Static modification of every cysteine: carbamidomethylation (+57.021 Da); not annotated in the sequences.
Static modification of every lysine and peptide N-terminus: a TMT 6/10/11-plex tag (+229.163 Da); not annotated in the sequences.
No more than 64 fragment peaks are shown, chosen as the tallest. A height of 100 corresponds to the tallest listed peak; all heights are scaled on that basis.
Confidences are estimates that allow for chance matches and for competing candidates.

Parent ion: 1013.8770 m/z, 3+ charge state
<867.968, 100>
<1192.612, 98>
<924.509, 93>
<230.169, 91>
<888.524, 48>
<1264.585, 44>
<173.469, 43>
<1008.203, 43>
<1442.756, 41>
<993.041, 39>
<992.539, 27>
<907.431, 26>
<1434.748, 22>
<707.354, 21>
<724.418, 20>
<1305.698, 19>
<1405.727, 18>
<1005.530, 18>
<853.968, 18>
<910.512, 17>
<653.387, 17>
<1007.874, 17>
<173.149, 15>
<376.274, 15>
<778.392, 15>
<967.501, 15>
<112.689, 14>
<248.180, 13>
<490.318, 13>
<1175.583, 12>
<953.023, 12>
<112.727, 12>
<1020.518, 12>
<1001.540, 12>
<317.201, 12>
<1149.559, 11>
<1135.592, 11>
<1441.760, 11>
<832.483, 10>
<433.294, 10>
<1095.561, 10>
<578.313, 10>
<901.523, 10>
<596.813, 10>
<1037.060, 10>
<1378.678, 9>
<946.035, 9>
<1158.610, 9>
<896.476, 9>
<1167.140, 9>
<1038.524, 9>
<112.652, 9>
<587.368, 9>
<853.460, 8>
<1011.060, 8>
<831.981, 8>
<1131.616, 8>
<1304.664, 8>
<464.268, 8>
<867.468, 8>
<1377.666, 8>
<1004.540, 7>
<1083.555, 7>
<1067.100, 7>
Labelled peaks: no ion series assigned
Proposed sequence: not identified
Observed mass: 3038.609 Da

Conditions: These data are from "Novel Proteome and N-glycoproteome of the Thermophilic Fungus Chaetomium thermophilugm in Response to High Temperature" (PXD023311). The sample was sourced from Thermochaetoides thermophila. Sample conditions: strain: CGMCC 3.17990; material: mycelium; medium: CCM medium; time: 3 days growth; temperature: 30, 50 and 55 °C mixed in one TMT set; fraction: 14. Cleavage enzyme: trypsin. Fragmentation by HCD; spectra measured on Q Exactive Plus.